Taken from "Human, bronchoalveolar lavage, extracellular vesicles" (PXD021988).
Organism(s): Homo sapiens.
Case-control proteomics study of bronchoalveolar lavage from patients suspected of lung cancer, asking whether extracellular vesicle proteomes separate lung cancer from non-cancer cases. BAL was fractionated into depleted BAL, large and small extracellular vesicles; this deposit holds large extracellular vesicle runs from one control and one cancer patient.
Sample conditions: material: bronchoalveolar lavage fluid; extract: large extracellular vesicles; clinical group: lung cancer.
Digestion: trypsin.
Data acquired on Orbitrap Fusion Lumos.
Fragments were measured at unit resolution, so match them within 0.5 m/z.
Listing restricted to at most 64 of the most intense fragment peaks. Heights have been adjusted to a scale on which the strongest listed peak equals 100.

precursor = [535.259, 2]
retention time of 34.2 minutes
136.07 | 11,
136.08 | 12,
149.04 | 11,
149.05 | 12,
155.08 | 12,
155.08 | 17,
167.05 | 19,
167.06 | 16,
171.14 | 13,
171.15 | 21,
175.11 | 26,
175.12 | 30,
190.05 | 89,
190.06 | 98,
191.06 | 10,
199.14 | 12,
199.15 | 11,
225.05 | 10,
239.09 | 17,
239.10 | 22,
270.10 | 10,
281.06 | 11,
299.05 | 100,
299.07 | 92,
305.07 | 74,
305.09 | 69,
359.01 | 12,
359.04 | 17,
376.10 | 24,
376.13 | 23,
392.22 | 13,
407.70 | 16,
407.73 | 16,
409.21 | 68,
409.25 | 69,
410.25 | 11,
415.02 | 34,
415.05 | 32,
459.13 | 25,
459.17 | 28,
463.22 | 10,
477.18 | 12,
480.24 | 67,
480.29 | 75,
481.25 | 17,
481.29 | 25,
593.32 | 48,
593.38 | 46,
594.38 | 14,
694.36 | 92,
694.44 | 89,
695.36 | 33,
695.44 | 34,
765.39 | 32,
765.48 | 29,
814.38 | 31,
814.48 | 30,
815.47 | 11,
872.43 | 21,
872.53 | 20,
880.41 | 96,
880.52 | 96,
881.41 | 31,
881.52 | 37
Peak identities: 175.12 = y1 +R, 409.25 = y3 +PH, 480.29 = y4 +A, 593.32 = y5 +I, 694.36 = y6 +T, 765.39 = y7 +A, 880.41 = y8 +D, 190.06 = b1 +[Acetyl]-M[Oxidation], 305.07 = b2 +D, 376.10 = b3 +A, 477.18 = b4 +T, 392.22 = y3-NH3, 463.22 = y4-NH3, 459.17 = b4-H2O, 410.25 = y3 isotope, 481.25 = y4 isotope
Ranking:
- [Acetyl]-M[Oxidation]DATIAPHR (confident)
Monoisotopic mass: 1068.5022 Da
Matched intensity: 33%
Bonds covered: 7 of 8
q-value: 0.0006
Source protein: Adenylate kinase 8 (AK8, Q96MA6)
Observed mass: 1068.503 Da